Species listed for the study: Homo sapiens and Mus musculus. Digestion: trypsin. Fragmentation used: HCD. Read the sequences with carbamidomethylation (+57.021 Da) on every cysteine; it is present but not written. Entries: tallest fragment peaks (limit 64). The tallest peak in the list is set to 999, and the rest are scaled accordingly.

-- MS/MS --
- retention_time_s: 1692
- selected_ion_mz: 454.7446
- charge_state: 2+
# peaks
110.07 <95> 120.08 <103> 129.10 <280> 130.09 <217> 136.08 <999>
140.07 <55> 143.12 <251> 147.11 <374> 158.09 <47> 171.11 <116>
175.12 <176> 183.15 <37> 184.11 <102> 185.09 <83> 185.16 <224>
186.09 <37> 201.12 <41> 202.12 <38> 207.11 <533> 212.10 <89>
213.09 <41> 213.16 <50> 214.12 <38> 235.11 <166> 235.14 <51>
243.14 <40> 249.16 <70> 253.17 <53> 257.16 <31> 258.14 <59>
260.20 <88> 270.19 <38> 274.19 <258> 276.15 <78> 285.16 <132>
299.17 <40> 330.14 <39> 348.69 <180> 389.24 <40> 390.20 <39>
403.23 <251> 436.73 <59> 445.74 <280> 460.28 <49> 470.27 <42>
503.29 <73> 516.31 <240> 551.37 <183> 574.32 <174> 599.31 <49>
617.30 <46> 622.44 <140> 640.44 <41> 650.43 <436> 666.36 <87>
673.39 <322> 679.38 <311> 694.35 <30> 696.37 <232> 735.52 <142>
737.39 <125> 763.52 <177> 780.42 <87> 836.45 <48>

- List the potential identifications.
  QTYLEVR - firm

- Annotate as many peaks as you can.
  175.12 is y1 +R, 274.19 is y2 +V, 403.23 is y3 +E, 516.31 is y4 +L, 679.38 is y5 +Y, 158.09 is y1-NH3, 257.16 is y2-NH3, 212.10 is b2-H2O, 213.09 is b2-NH3, 617.30 is b5-H2O, 202.12 is a2, 445.74 is precursor-H2O^2, 136.08 is immonium Y